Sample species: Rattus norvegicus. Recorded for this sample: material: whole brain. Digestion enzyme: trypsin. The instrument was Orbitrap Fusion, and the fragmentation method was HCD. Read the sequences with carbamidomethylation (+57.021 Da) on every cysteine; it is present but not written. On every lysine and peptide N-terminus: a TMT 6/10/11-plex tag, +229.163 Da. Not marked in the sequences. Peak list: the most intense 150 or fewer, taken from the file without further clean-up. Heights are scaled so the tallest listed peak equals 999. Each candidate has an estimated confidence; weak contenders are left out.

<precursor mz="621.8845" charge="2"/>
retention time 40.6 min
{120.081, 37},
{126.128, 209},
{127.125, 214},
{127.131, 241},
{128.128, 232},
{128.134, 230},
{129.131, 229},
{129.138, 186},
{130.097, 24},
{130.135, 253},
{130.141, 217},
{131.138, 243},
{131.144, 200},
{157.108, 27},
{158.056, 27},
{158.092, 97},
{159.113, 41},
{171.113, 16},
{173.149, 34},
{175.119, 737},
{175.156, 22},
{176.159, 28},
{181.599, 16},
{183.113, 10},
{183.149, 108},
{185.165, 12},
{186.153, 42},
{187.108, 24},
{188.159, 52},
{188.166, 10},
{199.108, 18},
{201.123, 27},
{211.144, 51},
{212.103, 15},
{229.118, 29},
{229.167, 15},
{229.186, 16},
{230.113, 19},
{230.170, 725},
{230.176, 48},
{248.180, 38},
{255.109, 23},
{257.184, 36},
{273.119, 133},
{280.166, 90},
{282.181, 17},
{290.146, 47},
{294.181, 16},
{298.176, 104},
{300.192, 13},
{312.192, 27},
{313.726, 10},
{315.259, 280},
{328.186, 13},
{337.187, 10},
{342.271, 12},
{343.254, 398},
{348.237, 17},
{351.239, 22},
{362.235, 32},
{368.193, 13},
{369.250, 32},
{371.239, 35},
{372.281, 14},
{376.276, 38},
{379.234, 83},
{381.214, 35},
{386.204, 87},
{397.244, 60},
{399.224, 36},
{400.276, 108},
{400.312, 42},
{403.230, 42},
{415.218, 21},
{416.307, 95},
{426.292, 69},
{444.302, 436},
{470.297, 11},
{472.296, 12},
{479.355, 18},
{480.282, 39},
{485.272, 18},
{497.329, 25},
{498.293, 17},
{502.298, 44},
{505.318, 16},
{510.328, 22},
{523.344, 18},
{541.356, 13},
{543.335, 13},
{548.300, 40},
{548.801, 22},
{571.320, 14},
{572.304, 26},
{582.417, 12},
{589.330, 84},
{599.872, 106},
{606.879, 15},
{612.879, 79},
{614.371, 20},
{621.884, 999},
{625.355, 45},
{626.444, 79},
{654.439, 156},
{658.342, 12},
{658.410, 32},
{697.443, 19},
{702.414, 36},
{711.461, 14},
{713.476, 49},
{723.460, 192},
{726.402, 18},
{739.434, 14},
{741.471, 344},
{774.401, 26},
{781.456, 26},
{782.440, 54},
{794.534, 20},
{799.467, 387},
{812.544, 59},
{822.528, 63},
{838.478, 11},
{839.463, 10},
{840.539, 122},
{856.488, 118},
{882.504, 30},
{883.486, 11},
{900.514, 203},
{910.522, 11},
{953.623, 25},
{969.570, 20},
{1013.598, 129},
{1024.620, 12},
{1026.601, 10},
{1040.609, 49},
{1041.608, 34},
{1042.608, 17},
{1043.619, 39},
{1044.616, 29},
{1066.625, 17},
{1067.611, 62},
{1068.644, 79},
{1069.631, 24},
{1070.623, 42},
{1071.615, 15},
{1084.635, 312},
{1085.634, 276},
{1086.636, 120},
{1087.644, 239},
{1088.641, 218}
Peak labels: [(175.12, "y(1)+"), (290.15, "y(2)+"), (403.23, "y(3)+"), (502.30, "y(4)+"), (589.33, "y(5)+"), (702.41, "y(6)+"), (799.47, "y(7)+"), (900.51, "y(8)+"), (343.25, "b(1)+"), (444.30, "b(2)+"), (541.36, "b(3)+"), (654.44, "b(4)+"), (741.47, "b(5)+"), (840.54, "b(6)+"), (953.62, "b(7)+"), (1068.64, "b(8)+"), (157.11, "y(1)-H2O+"), (158.09, "y(1)-NH3+"), (273.12, "y(2)-NH3+"), (386.20, "y(3)-NH3+"), (485.27, "y(4)-NH3+"), (571.32, "y(5)-H2O+"), (572.30, "y(5)-NH3+"), (781.46, "y(7)-H2O+"), (782.44, "y(7)-NH3+"), (882.50, "y(8)-H2O+"), (883.49, "y(8)-NH3+"), (426.29, "b(2)-H2O+"), (523.34, "b(3)-H2O+"), (723.46, "b(5)-H2O+"), (822.53, "b(6)-H2O+"), (315.26, "a(1)+"), (416.31, "a(2)+"), (626.44, "a(4)+"), (713.48, "a(5)+"), (812.54, "a(6)+"), (612.88, "p-H2O++"), (621.88, "p++"), (159.11, "internal SV-CO"), (171.11, "internal TP-CO"), (183.11, "internal IS-H2O"), (183.15, "internal PI-CO"), (187.11, "internal SV"), (199.11, "internal TP"), (201.12, "internal IS"), (211.14, "internal PI"), (229.12, "internal LD"), (280.17, "internal PIS-H2O"), (282.18, "internal ISV-H2O"), (294.18, "internal TPI-H2O"), (298.18, "internal PIS"), (300.19, "internal ISV"), (312.19, "internal TPI"), (328.19, "internal VLD"), (397.24, "internal PISV"), (399.22, "internal TPIS"), (415.22, "internal SVLD"), (510.33, "internal PISVL"), (625.36, "internal PISVLD"), (230.17, "whole tag"), (126.13, "reporter"), (127.13, "reporter"), (127.13, "reporter"), (128.13, "reporter"), (128.13, "reporter"), (129.13, "reporter"), (129.14, "reporter"), (130.14, "reporter"), (130.14, "reporter"), (131.14, "reporter"), (131.14, "reporter")]
Proposed peptide: LTPISVLDR, probability 0.99
Modifications: only the fixed ones
Formula: C53[13C]4H100N13[15N]O16
Calculated monoisotopic mass: 1241.7546 Da
Intensity explained: 74%
Cleavages seen: 8 of 8
Taxon: Rattus norvegicus
Residues whose order the peaks leave open: none